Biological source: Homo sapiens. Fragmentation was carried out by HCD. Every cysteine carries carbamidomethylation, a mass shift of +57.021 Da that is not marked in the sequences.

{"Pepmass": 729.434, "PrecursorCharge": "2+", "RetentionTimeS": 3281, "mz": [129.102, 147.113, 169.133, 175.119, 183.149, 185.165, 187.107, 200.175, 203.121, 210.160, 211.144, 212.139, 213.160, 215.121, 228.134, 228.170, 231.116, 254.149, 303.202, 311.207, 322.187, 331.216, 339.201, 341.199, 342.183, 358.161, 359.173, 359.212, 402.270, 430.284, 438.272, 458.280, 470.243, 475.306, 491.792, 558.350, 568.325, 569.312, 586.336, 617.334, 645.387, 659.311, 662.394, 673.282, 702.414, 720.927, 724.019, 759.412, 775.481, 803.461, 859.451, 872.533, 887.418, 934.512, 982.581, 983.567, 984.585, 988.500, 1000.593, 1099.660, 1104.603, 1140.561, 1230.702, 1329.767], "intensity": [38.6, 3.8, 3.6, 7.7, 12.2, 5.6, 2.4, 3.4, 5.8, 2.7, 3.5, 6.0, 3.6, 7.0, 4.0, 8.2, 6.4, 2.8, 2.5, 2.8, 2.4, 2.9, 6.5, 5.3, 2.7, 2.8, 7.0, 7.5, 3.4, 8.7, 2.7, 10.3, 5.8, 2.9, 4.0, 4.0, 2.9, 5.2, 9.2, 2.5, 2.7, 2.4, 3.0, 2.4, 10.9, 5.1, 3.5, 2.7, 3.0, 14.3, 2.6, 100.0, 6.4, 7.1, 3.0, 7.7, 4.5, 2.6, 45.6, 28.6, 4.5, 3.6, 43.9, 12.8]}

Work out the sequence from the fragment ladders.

Taking the precursor at m/z 729.434 with its charge of 2+, we get a neutral mass of 1456.853 Da.

y series (read from the C-terminus; start 19.018, water plus a proton):
y1 175.119: +156.101 = R
y2 322.187: +147.068 = F
y 662.394: +340.207 = a gap, not read here
y 775.481: +113.087 = L/I
y 872.533: +97.052 = P
y 1000.593: +128.060 = Q
y 1099.660: +99.067 = V
y 1230.702: +131.042 = M
y 1329.767: +99.065 = V
MH+ exceeds the last y ion by 128.09, corresponding to K

b fragments, read from the N-terminus, starting with one proton (1.007):
b2 228.170: +227.163 = perhaps K + V (order unknown)
b3 359.212: +131.042 = M
b4 458.280: +99.068 = V
b5 586.336: +128.056 = Q

Putting the steps together: KVMVQPL[340.207 Da]FR. This is not a full sequence. L stands for leucine or isoleucine, which have the same mass.

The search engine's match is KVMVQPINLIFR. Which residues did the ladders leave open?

340.207: NLI, 340.211 by calculation
Whole peptide: calculated 1456.859 Da, measured 1456.853.

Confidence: secure
Identified fragments: 175.119 -> y1 | 200.175 -> a2 | 203.121 -> int. VM-CO | 210.160 -> b2-H2O | 211.144 -> b2-NH3 | 228.134 -> int. VQ | 228.170 -> b2 | 231.116 -> int. VM | 322.187 -> y2 | 331.216 -> a3 | 339.201 -> int. QPI | 341.199 -> b3-H2O | 342.183 -> b3-NH3 | 359.173 -> int. MVQ | 359.212 -> b3 | 430.284 -> a4 | 438.272 -> int. VQPI | 458.280 -> b4 | 568.325 -> b5-H2O | 569.312 -> b5-NH3 | 586.336 -> b5 | 662.394 -> y5 | 720.927 -> p-NH3++ | 775.481 -> y6 | 872.533 -> y7 | 983.567 -> y8-NH3 | 1000.593 -> y8 | 1099.660 -> y9 | 1230.702 -> y10 | 1329.767 -> y11